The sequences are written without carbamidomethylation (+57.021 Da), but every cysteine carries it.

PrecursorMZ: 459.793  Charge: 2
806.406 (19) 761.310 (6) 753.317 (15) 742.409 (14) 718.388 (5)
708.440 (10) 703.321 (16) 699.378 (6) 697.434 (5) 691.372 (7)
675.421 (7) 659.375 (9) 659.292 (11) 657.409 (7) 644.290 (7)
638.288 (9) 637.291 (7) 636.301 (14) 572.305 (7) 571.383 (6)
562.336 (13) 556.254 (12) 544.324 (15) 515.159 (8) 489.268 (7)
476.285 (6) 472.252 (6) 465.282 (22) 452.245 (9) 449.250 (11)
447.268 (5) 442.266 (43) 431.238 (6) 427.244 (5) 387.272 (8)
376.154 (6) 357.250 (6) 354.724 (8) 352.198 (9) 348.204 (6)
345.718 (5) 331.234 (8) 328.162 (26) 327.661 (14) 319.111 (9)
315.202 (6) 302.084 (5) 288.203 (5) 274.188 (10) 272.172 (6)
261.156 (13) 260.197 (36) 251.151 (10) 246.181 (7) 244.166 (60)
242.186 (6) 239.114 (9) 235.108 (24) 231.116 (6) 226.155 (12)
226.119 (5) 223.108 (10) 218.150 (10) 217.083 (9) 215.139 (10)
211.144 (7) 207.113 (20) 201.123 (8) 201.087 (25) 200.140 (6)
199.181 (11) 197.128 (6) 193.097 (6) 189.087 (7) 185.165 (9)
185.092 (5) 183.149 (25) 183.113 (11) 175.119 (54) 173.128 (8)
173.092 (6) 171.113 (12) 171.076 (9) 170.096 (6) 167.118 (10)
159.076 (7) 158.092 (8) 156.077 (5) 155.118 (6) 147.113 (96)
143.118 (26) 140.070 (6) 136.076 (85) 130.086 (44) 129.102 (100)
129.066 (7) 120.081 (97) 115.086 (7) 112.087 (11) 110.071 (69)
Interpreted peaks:
Imm-H 110.07
y1-H2O 129.10
y1-NH3 130.09
y1 147.11
a2 183.15
b2 211.14
y2-H2O 226.16
y2 244.17
y6-H2O^2 345.72
b3 348.20
LHT internal 352.20
y6^2 354.72
y3 357.25
b4-H2O 431.24
b4 449.25
LHTL internal 465.28
b5-H2O 544.32
b5 562.34
y5 571.38
b6-H2O 657.41
b6 675.42
y6 708.44
Leading candidate: PLHTLIPK [0.98]
Molecular formula: C44H75N11O10
Bond coverage: 6 of 7
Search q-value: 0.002
Source protein: Glycine--tRNA ligase beta subunit (glyS, A0A857DGK3)
Neutral mass: 917.571 Da
Termini: one end was not made by the enzyme

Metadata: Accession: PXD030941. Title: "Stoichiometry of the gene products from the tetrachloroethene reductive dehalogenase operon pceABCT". Sample source (organism): Dehalobacter restrictus. Digestion was done with trypsin. Precursors were fragmented using HCD; instrument: Orbitrap Exploris 480.